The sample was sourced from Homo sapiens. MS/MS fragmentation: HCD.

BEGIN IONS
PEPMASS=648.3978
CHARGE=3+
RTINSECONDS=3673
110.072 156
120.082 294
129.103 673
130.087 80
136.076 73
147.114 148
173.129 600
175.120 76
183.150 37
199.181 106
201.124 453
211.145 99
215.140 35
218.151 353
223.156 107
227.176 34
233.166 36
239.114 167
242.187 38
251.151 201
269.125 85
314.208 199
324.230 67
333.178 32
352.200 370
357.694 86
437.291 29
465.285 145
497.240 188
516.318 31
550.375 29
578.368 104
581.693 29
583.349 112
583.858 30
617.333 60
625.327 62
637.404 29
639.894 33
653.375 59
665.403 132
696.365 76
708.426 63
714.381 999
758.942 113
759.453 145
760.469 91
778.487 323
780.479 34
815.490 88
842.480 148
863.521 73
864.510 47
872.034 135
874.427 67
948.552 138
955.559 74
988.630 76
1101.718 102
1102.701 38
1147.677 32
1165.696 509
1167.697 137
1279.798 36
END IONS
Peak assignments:
immonium H 110.072
y1-H2O 129.103
y1-NH3 130.087
y1 147.114
a2 173.129
internal LP-CO 183.150
internal LL-CO 199.181
b2 201.124
internal LP 211.145
internal LT 215.140
y2 218.151
internal HL-CO 223.156
internal LL 227.176
internal TH 239.114
internal LK 242.187
internal HL 251.151
internal PGN 269.125
b3 314.208
internal LPL 324.230
y3 333.178
internal LTH 352.200
y7(2+) 357.694
internal LLTH 465.285
internal PGNLD 497.240
y16(3+) 581.693
y11(2+) 583.349
y6 617.333
a6 637.404
y12(2+) 639.894
b6 665.403
y7-H2O 696.365
y13(2+) 708.426
y7 714.381
y14(2+) 758.942
b7-H2O 760.469
b7 778.487
y15(2+) 815.490
y8 842.480
b16(2+) 863.521
y16(2+) 872.034
y9 955.559
b9 988.630
b10 1101.718
y11-H2O 1147.677
y11 1165.696
Rank 1: SLLLTHLPLLKPGNLDAK (firm, 99%)
Mods: none
Chemical formula: C90H155N23O24
Monoisotopic mass: 1942.1615 Da
Precursor mass error: +5.2 ppm
Bonds covered: 13 of 17
Measured neutral mass: 1942.172 Da
Order not fixed by the main ion series: S1-L2, P8-L9, G13-L15